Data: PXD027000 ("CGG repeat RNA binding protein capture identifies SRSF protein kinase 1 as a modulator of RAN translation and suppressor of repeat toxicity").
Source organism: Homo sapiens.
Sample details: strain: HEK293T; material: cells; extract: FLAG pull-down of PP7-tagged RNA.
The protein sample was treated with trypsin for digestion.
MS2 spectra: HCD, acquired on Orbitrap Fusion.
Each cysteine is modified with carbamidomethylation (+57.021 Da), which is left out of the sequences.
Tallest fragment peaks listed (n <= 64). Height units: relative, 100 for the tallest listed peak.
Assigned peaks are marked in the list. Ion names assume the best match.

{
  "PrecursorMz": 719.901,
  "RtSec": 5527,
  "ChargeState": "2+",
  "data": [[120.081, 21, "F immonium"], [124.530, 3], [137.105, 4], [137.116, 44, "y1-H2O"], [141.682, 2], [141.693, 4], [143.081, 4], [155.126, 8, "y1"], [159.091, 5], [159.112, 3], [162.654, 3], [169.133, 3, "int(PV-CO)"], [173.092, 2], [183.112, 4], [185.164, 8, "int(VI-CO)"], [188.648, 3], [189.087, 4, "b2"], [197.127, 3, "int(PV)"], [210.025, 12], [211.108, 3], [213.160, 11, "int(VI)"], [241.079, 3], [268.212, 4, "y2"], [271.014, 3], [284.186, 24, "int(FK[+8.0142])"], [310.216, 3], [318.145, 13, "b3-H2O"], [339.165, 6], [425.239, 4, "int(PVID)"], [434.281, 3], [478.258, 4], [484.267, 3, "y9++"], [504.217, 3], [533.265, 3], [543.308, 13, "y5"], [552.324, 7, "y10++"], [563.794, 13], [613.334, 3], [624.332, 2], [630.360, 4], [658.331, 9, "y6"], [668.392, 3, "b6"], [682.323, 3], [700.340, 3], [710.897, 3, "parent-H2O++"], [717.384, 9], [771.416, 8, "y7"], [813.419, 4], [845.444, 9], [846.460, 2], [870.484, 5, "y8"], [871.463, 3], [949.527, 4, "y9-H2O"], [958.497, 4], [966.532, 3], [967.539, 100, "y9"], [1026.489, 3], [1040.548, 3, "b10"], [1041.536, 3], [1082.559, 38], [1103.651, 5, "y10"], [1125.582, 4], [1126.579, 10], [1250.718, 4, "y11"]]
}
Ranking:
1. STFK[+8.0142]PVIDGSMLK[+8.0142] 99%
Calculated mass: 1437.7872 Da; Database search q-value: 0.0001; Protein: MAP7 domain-containing protein 3 (MAP7D3, Q8IWC1); Protein's organism: Homo sapiens; Residues whose order the peaks leave open: S1-T2, G9-S10